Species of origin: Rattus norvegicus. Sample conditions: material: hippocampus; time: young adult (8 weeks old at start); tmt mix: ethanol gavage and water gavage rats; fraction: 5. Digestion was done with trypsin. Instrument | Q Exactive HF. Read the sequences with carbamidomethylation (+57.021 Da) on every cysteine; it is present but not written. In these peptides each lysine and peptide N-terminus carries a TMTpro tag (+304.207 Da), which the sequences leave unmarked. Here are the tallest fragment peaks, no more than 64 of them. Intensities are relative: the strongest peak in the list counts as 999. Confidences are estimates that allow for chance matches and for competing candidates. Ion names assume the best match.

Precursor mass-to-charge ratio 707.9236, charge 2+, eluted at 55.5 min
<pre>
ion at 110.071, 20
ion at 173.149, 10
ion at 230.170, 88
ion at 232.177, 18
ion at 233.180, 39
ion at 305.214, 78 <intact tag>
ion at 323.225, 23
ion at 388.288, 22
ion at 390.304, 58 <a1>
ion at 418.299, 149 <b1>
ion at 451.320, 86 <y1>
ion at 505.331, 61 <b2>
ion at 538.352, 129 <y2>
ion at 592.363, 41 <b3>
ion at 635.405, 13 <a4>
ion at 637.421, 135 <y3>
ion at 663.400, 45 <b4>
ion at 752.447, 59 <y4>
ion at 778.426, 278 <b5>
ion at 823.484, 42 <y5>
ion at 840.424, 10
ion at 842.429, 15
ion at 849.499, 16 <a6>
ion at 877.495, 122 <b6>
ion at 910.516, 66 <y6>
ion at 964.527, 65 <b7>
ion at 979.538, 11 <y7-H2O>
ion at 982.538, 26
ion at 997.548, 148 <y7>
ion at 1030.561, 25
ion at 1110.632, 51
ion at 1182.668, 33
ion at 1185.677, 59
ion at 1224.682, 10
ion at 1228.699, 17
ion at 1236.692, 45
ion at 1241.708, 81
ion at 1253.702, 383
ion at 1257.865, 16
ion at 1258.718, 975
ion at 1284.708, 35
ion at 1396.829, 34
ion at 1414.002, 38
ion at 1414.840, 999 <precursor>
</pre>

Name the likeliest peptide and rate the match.
LSSADVSK, 99%